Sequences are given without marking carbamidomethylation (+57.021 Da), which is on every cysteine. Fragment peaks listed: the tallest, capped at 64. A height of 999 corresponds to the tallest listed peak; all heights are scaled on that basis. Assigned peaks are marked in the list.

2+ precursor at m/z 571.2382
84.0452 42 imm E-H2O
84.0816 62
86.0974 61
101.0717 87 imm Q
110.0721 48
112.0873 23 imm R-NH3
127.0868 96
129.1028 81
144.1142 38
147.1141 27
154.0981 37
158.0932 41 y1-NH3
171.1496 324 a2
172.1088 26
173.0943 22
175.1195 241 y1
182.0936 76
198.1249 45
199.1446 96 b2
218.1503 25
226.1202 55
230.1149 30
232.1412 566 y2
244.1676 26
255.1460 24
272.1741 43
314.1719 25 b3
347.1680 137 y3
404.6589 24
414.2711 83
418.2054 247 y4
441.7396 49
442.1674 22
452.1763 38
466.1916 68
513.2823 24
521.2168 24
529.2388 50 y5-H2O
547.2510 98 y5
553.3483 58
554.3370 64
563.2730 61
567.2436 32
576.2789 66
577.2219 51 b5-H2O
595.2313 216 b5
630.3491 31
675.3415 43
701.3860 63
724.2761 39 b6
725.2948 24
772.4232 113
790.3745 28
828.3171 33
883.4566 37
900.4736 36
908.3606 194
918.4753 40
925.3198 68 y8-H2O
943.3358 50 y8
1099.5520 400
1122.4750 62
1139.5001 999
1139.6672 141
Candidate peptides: {"VVDQEEADGR + an aluminium ion in place of three protons (+23.958 Da) (site open)": 0.90}

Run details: The analysed material came from Enterobacter cloacae. Recorded for this sample: strain: ATCC 23355; material: cell lysate; extract: streptavidin enrichment of click-labelled proteins. Protease used: trypsin. MS used: Q Exactive Plus. Fragments with a clear isotope pattern were recalculated as singly charged ions.